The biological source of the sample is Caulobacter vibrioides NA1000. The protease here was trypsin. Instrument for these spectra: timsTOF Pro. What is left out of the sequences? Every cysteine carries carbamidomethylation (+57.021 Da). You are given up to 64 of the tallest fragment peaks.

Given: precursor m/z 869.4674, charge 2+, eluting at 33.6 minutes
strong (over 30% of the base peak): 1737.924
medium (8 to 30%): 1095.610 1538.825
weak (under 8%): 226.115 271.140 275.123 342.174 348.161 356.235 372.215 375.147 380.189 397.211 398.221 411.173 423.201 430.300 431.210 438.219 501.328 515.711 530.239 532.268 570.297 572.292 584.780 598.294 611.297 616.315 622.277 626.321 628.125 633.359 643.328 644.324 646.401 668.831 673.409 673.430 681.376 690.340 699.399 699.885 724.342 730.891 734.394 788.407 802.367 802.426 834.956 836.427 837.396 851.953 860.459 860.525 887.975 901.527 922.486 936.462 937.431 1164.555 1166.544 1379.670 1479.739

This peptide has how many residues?
Residue count: 18.

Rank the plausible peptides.
AQAAMGIGHVQ(deam)TAAAVLK [firm, 98%]

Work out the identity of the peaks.
430.300 y4, 501.328 y5, 673.430 y7, 901.527 y9, 1095.610 y11, 633.359 y13++, 734.394 y15++, 1538.825 y16, 271.140 b3, 342.174 b4, 530.239 b6, 643.328 b7, 837.396 b9, 936.462 b10, 1166.544 b12, 1379.670 b15, 690.340 b15++, 860.459 precursor-H2O++, 1737.924 precursor

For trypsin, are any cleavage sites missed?
None were missed.

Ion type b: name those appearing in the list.
b3, b4, b6, b7, b9, b10, b12 and b15.

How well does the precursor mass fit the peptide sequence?
m/z calculated: 869.4694. Resulting error: -2.4 ppm.